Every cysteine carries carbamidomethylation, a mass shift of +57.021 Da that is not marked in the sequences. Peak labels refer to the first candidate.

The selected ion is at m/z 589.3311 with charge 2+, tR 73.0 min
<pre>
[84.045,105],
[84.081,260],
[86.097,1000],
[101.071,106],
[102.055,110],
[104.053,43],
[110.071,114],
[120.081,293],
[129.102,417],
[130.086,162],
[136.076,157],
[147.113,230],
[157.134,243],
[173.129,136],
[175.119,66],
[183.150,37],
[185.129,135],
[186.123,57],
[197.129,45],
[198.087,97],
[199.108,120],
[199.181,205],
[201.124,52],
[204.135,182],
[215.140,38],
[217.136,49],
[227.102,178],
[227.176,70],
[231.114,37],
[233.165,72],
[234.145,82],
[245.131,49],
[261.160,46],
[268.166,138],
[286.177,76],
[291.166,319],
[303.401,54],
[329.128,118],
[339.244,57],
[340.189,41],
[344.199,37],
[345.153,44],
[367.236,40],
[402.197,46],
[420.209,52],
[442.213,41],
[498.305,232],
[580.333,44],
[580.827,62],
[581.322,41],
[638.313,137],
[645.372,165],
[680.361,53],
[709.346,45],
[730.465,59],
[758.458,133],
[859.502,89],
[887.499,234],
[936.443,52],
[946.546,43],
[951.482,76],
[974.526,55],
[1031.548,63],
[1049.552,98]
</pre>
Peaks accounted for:
imm(E-H2O): 84.045
imm(K-NH3): 84.081
imm(L/I): 86.097
imm(E): 102.055
y1-H2O: 129.102
y1-NH3: 130.086
imm(Y): 136.076
y1: 147.113
a2: 199.181
b2: 227.176
parent-H2O++: 580.333
y5: 638.313
y6: 709.346
y8: 951.482
b9: 1031.548
ID: LIEIANYVDK (90%)
PTMs: none
Formula: C54H88N12O17
Mass error: +7.3 ppm
Share of listed intensity explained: 40%
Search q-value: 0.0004
Protein: Disintegrin and metalloproteinase domain-containing protein 19 (ADAM19, Q9H013)
Position in protein: 237-246
Protein's organism: Homo sapiens
Order not fixed by the main ion series: E3-I4, N6-D9

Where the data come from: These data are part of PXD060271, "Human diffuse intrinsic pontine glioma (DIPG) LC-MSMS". The sample derives from Homo sapiens. Whole cell lysates pulled down with anti-Flag affinity gel; eluates run on SDS-PAGE, Coomassie-stained, all bands excised and in-gel digested; LC-MS/MS on Q Exactive HF; proteins searched against human UniProt at 1% FDR. The protease here was trypsin. Precursors were fragmented using HCD; instrument: Q Exactive HF.